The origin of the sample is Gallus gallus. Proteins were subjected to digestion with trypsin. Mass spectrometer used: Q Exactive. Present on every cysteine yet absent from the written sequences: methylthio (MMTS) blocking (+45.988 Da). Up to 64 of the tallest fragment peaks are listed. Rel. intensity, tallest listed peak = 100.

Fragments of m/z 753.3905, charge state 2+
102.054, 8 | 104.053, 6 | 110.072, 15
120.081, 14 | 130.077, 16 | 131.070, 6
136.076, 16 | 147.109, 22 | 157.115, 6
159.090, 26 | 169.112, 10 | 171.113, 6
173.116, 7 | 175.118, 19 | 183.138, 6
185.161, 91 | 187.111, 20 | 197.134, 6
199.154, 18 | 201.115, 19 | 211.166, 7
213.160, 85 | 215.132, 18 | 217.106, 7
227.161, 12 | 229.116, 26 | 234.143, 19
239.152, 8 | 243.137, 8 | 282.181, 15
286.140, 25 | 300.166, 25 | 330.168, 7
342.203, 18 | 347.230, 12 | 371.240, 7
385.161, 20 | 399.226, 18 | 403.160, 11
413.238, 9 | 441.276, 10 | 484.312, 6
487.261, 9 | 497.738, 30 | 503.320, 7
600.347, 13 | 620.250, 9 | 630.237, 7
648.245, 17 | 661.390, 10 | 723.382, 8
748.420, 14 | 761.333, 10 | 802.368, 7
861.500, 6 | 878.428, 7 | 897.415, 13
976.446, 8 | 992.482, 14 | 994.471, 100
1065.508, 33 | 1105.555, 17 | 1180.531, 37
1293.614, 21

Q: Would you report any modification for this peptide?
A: No, none to report.

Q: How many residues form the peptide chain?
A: 15 residues.

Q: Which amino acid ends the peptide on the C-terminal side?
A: K, lysine.

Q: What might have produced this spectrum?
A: VLLDAPCSGTGVISK
Estimated confidence: secure

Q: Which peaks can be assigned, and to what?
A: 234.143 = y2, 347.230 = y3, 503.320 = y5, 661.390 = y7, 748.420 = y8, 897.415 = y9, 994.471 = y10, 497.738 = y10++, 1065.508 = y11, 1180.531 = y12, 1293.614 = y13, 213.160 = b2, 441.276 = b4, 976.446 = y10-H2O, 185.161 = a2, 229.116 = int LD, 342.203 = int LLD, 413.238 = int LLDA

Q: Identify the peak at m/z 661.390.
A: m/z 661.390 is due to y7, that is, the last 7 residues (GTGVISK), charge 1+.

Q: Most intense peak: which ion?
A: The ion y10 accounts for m/z 994.471: the last 10 residues (PCSGTGVISK), charge 1+.